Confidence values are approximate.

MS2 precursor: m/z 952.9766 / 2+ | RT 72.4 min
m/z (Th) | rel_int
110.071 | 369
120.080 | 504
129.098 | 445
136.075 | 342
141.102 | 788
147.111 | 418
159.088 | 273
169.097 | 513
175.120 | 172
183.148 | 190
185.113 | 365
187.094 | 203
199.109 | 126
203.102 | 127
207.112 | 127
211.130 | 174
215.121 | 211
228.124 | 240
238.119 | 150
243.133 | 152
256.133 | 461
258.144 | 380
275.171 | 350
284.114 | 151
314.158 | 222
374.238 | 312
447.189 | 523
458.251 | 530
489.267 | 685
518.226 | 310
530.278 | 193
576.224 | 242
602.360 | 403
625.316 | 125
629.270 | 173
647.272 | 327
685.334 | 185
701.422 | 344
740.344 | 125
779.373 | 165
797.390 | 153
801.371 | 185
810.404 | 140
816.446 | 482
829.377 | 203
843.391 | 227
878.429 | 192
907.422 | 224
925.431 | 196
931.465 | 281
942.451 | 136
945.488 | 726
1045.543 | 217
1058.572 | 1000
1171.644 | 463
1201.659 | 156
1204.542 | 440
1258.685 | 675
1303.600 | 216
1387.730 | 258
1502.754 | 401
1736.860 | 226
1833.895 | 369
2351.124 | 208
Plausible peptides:
1. APSFDESLLEDVIDVQK | high
Modifications: none
What each peak is: 147.111 is y1, 275.171 is y2, 374.238 is y3, 489.267 is y4, 602.360 is y5, 701.422 is y6, 816.446 is y7, 945.488 is y8, 1058.572 is y9, 1171.644 is y10, 1258.685 is y11, 1387.730 is y12, 1502.754 is y13, 1736.860 is y15, 1833.895 is y16, 169.097 is b2, 256.133 is b3, 518.226 is b5, 647.272 is b6, 1204.542 is b11, 1303.600 is b12, 258.144 is y2-NH3, 238.119 is b3-H2O, 829.377 is b8-H2O, 942.451 is b9-H2O, 141.102 is a2, 243.133 is int. LE, 447.189 is int. PSFD, 120.080 is imm(F)

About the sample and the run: The peptides result from digestion with trypsin.